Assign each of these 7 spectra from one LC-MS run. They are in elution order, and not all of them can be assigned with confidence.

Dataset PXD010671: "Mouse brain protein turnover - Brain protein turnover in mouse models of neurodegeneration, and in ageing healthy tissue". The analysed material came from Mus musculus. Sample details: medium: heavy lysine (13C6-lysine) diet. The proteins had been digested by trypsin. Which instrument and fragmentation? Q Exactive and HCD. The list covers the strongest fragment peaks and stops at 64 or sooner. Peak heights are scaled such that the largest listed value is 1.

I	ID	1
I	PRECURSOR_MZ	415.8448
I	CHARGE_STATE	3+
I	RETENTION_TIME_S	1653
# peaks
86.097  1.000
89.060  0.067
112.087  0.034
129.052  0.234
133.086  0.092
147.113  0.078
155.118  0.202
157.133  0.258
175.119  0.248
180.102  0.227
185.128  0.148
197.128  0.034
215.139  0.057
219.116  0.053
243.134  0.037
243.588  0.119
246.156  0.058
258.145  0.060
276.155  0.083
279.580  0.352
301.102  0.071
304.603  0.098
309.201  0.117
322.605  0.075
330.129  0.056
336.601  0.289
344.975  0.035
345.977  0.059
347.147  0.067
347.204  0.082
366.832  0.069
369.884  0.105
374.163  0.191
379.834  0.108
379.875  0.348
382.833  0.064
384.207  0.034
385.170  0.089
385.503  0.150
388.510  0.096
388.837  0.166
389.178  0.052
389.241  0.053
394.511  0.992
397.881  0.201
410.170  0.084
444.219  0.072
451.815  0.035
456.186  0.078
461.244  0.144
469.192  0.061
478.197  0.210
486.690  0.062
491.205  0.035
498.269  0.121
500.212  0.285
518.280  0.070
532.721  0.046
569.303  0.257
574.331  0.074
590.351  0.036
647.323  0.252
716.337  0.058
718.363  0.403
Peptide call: M[Oxidation]VTGDNINTAR plus a calcium ion in place of two protons (+37.947 Da), site not determined - moderate
Matched peaks: 175.119 = y1 +R, 246.156 = y2 +A, 347.204 = y3 +T, 461.244 = y4 +N, 574.331 = y5 +I, 500.212 = y9^2, 366.832 = y10^3 +V, 444.219 = y4-17, 491.205 = y9-18^2, 219.116 = a2, 394.511 = precursor-64^3, 410.170 = precursor-17^3, 258.145 = internal-VTG, 86.097 = imm. L/I, 112.087 = imm. R-17

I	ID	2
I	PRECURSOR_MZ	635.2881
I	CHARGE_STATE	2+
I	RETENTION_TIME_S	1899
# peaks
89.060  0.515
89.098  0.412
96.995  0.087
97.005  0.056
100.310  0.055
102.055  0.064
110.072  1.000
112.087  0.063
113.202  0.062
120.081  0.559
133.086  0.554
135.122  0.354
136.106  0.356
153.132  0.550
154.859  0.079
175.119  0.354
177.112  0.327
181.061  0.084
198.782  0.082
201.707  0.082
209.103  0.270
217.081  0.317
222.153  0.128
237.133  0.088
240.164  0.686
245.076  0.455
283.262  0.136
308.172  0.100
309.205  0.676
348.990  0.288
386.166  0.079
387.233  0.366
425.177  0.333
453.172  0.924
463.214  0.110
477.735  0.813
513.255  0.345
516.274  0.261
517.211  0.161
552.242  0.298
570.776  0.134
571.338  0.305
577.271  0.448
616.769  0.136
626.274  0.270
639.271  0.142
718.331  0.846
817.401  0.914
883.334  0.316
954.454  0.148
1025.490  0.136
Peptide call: DEAHVSDEFSK[Label:13C(6)] - very strong
Mods: a heavy SILAC label on K11 | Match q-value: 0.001 | From protein: Reticulon-4 (Rtn4, Q99P72) | Taxon: Mus musculus | Residues the ladder does not order: D1-E2
Matched peaks: 153.132 = y1 +K[Label:13C(6)], 240.164 = y2 +S, 387.233 = y3 +F, 516.274 = y4 +E, 718.331 = y6 +SD, 817.401 = y7 +V, 954.454 = y8 +H, 477.735 = y8^2, 1025.490 = y9 +A, 513.255 = y9^2, 245.076 = b2 +DE, 453.172 = b4 +AH, 552.242 = b5 +V, 639.271 = b6 +S, 883.334 = b8 +DE, 135.122 = y1-18, 136.106 = y1-17, 222.153 = y2-18, 217.081 = a2, 425.177 = a4, 626.274 = precursor-18^2, 209.103 = internal-AH, 237.133 = internal-HV, 308.172 = internal-AHV, 102.055 = imm. E, 110.072 = imm. H, 120.081 = imm. F

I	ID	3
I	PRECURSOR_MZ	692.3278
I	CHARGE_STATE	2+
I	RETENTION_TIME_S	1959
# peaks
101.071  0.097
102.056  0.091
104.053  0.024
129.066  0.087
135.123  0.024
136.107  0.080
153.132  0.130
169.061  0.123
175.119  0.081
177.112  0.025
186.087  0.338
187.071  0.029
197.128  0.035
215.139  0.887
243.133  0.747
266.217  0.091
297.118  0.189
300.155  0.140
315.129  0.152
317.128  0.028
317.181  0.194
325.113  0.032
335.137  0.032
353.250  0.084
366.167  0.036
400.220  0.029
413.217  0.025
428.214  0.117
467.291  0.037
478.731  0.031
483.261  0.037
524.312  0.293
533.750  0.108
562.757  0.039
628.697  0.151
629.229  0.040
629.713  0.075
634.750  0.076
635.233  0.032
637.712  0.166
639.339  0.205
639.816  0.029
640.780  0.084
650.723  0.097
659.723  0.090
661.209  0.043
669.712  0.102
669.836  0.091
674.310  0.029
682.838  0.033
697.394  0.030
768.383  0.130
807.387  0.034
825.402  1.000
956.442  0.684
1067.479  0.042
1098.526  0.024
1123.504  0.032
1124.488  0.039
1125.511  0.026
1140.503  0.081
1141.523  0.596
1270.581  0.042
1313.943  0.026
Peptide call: LEGQMGEDGNSIK[Label:13C(6)] - very strong
Mods: a heavy SILAC label on K13 | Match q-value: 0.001 | Residues the ladder does not order: L1-E2
Matched peaks: 153.132 = y1 +K[Label:13C(6)], 266.217 = y2 +I, 353.250 = y3 +S, 467.291 = y4 +N, 524.312 = y5 +G, 639.339 = y6 +D, 768.383 = y7 +E, 825.402 = y8 +G, 956.442 = y9 +M, 478.731 = y9^2, 1141.523 = y11 +GQ, 243.133 = b2 +LE, 300.155 = b3 +G, 428.214 = b4 +Q, 135.123 = y1-18, 136.107 = y1-17, 807.387 = y8-18, 1067.479 = y10-17, 533.750 = y10-18^2, 1123.504 = y11-18, 1124.488 = y11-17, 562.757 = y11-17^2, 215.139 = a2, 400.220 = a4, 169.061 = internal-EG-18, 186.087 = internal-GQ, 187.071 = internal-EG, 297.118 = internal-EGQ-18, 315.129 = internal-EGQ, 317.128 = internal-GQM, 101.071 = imm. Q, 102.056 = imm. E, 104.053 = imm. M

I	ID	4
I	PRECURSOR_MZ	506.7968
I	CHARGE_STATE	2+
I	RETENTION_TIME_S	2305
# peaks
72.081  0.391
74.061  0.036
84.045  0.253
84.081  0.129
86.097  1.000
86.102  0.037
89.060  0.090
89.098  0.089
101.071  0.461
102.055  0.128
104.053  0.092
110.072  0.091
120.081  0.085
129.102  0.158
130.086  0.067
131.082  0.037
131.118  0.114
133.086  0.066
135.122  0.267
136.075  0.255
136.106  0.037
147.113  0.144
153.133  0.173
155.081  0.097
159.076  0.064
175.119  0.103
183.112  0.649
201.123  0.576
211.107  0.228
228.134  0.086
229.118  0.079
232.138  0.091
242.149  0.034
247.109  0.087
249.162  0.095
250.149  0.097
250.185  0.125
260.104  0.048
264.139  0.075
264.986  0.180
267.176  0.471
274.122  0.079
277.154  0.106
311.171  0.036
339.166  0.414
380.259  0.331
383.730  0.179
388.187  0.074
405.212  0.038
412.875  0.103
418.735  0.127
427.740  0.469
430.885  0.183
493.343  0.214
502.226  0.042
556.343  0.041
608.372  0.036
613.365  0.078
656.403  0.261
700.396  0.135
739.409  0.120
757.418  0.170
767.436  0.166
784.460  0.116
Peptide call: EVQYLLNK[Label:13C(6)] - very strong
Mods: a heavy SILAC label on K8 | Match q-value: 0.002 | From protein: Hypoxia up-regulated protein 1 (Hyou1, Q9JKR6) | Taxon: Mus musculus | Residues the ladder does not order: E1-V2
Matched peaks: 153.133 = y1 +K[Label:13C(6)], 267.176 = y2 +N, 380.259 = y3 +L, 493.343 = y4 +L, 656.403 = y5 +Y, 784.460 = y6 +Q, 229.118 = b2 +EV, 135.122 = y1-18, 136.106 = y1-17, 250.149 = y2-17, 767.436 = y6-17, 211.107 = b2-18, 339.166 = b3-18, 502.226 = b4-18, 102.055 = a1, 201.123 = a2, 228.134 = internal-VQ, 277.154 = internal-YL, 405.212 = internal-QYL, 72.081 = imm. V, 84.045 = imm. E-18, 86.097 = imm. L/I, 101.071 = imm. Q, 136.075 = imm. Y

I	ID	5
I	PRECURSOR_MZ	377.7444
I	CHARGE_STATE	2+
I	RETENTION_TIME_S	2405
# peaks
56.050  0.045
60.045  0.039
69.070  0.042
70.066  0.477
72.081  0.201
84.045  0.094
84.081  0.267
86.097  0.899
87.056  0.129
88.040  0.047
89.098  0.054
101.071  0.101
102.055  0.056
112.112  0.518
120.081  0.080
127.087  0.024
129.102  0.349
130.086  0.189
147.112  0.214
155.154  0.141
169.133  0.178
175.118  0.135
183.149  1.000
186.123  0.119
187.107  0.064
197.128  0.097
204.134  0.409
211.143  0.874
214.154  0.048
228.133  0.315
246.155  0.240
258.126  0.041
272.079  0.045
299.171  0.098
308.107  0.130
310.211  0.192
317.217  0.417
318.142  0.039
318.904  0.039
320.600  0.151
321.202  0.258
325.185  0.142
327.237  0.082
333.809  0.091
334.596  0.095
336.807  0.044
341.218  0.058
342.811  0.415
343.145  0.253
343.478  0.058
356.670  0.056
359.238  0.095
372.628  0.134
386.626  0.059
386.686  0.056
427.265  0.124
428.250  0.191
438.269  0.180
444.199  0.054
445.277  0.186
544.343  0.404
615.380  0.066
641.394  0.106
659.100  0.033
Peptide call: [Delta:H(2)C(2)]-LAVQIGK - strong
Mods: an acetaldehyde adduct on the N-terminus | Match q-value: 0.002 | Residues the ladder does not order: none
Matched peaks: 147.112 = y1 +K, 204.134 = y2 +G, 317.217 = y3 +I, 445.277 = y4 +Q, 544.343 = y5 +V, 615.380 = y6 +A, 211.143 = b2 +[Delta:H(2)C(2)]-LA, 310.211 = b3 +V, 438.269 = b4 +Q, 129.102 = y1-18, 130.086 = y1-17, 186.123 = y2-18, 187.107 = y2-17, 427.265 = y4-18, 428.250 = y4-17, 112.112 = a1, 183.149 = a2, 228.133 = internal-VQ, 299.171 = internal-AVQ, 341.218 = internal-VQI, 72.081 = imm. V, 84.045 = imm. Q-17, 84.081 = imm. K-17, 86.097 = imm. L/I, 101.071 = imm. Q

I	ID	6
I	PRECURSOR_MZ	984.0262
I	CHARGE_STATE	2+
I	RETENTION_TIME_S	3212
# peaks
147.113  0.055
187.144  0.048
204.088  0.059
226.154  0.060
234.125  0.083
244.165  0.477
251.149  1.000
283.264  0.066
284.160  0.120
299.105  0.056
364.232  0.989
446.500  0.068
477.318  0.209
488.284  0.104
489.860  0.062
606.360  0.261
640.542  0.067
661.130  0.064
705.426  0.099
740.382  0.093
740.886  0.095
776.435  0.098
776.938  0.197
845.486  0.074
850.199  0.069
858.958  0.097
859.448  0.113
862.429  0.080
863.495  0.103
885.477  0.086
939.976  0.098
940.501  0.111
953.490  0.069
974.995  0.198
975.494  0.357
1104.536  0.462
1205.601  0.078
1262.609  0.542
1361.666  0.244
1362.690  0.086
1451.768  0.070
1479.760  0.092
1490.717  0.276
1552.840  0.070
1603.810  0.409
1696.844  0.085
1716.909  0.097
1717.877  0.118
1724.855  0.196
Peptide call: none found

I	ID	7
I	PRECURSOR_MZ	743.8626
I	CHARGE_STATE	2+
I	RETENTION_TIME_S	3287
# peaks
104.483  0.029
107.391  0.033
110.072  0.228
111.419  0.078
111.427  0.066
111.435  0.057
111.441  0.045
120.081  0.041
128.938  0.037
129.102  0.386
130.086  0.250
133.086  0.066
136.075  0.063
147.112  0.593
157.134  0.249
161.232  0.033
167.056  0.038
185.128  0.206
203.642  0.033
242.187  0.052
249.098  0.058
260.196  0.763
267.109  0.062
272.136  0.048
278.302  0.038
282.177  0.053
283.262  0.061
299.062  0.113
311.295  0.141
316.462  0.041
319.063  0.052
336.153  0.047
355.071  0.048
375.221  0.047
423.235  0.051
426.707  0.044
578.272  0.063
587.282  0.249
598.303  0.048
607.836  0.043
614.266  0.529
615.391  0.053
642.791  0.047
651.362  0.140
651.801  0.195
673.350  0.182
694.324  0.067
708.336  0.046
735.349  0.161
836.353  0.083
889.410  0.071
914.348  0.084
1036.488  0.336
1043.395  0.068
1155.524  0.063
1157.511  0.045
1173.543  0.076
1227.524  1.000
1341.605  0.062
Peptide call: ALEHFTDLYDIK with a sodium ion in place of a proton (+21.982 Da); the site is not settled - strong
Matched peaks: 147.112 = y1 +K, 260.196 = y2 +I, 375.221 = y3 +D, 651.362 = y5 +LY, 1036.488 = y8 +FTD[Cation:Na], 1173.543 = y9 +H, 587.282 = y9^2, 651.801 = y10^2 +E, 708.336 = y11^2 +L, 185.128 = b2 +AL, 598.303 = b5 +EHF, 836.353 = b7 +TD[Cation:Na], 1227.524 = b10 +LYD, 614.266 = b10^2, 129.102 = y1-18, 130.086 = y1-17, 242.187 = y2-18, 1155.524 = y9-18, 578.272 = y9-18^2, 642.791 = y10-18^2, 157.134 = a2, 735.349 = precursor-17^2, 249.098 = internal-EH-18, 267.109 = internal-EH, 110.072 = imm. H, 120.081 = imm. F, 136.075 = imm. Y